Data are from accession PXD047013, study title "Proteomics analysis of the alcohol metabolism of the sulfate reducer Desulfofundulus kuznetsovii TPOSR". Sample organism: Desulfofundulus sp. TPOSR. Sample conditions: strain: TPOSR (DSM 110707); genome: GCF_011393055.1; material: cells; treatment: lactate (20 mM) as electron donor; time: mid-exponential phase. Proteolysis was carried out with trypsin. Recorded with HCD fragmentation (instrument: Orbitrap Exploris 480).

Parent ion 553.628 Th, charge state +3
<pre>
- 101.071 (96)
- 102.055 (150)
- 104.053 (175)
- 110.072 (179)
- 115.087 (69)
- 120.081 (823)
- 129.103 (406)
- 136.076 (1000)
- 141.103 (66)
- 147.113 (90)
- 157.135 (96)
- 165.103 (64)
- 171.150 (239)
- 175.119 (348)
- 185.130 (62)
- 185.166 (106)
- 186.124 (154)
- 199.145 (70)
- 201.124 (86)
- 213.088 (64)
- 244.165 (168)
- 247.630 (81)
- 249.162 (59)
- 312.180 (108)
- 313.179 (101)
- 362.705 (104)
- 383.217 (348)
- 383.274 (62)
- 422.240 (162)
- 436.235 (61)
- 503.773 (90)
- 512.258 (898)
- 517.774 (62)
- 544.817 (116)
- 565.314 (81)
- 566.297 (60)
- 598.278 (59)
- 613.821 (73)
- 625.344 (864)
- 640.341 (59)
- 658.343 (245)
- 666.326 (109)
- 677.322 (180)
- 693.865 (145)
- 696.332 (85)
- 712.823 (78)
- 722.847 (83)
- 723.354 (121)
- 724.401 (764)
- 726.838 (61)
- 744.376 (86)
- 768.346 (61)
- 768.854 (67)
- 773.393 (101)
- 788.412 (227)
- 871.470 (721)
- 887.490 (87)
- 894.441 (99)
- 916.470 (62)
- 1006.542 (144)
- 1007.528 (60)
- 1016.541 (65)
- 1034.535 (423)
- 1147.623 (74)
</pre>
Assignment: not identified
Observed mass: 1657.862 Da